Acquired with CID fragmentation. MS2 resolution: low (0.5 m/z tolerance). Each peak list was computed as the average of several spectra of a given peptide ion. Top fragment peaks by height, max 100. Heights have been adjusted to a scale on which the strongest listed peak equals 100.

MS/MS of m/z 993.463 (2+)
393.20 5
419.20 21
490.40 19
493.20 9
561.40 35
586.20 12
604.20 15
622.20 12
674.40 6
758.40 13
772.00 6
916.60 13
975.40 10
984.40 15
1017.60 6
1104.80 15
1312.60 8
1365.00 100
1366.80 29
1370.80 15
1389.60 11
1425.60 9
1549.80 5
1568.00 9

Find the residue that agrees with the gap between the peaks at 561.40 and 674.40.
The gap comes to 113.00. The residue that fits is leucine or isoleucine (L/I), residue mass 113.08.

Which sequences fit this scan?
M[Oxidation]EDTEPYSTELLAAMIR, very strong, 99%

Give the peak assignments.
419.20 = y(3), 490.40 = y(4), 493.20 = b(4), 561.40 = y(5), 604.20 = b(5)-H2O, 622.20 = b(5), 674.40 = y(6), 916.60 = y(8), 984.40 = precursor-H2O++, 1017.60 = y(9), 1104.80 = y(10), 1312.60 = b(11), 1365.00 = y(12), 1425.60 = b(12), 1549.80 = b(14)-H2O, 1568.00 = b(14)

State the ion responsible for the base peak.
m/z: 1365.00 | Ion: y(12) | Description: the last 12 residues (PYSTELLAAMIR), charge 1+

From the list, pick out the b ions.
b4, b5, b11, b12 and b14.

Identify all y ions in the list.
y3, y4, y5, y6, y8, y9, y10 and y12.